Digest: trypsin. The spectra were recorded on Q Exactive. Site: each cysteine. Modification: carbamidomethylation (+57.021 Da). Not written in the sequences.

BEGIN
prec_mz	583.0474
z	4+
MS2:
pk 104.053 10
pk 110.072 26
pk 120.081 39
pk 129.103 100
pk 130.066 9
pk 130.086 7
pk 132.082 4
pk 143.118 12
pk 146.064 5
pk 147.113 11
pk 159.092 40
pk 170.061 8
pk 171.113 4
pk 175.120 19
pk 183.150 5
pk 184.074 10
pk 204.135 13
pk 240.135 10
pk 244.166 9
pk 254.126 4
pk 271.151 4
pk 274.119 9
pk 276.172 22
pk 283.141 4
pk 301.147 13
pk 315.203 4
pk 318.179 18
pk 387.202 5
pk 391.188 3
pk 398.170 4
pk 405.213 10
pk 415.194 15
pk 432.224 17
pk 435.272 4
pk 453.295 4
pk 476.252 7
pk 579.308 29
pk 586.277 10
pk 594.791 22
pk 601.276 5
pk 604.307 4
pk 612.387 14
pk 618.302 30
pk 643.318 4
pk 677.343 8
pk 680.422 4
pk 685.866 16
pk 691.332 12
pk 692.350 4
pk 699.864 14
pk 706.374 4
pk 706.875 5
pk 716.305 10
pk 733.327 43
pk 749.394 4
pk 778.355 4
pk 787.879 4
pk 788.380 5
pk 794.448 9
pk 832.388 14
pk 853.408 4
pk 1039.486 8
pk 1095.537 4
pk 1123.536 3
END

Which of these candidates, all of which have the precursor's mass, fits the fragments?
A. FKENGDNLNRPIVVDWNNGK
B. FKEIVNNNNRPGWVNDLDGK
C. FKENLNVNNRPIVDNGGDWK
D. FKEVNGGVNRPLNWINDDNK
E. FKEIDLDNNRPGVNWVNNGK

Option: A; peptide: FKENGDNLNRPIVVDWNNGK.

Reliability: 99%
Fragment ions: 147.113 is y1, 204.135 is y2, 318.179 is y3, 432.224 is y4, 618.302 is y5, 733.327 is y6, 832.388 is y7, 706.374 is y12++, 604.307 is y16+++, 276.172 is b2, 405.213 is b3, 594.791 is b10++, 643.318 is b11++, 699.864 is b12++, 749.394 is b13++, 129.103 is y1-H2O, 130.086 is y1-NH3, 301.147 is y3-NH3, 415.194 is y4-NH3, 601.276 is y5-NH3, 716.305 is y6-NH3, 387.202 is b3-H2O, 586.277 is b10-NH3++, 271.151 is NR internal, 120.081 is imm. F, 159.092 is imm. W, 706.875 is y12++ 13C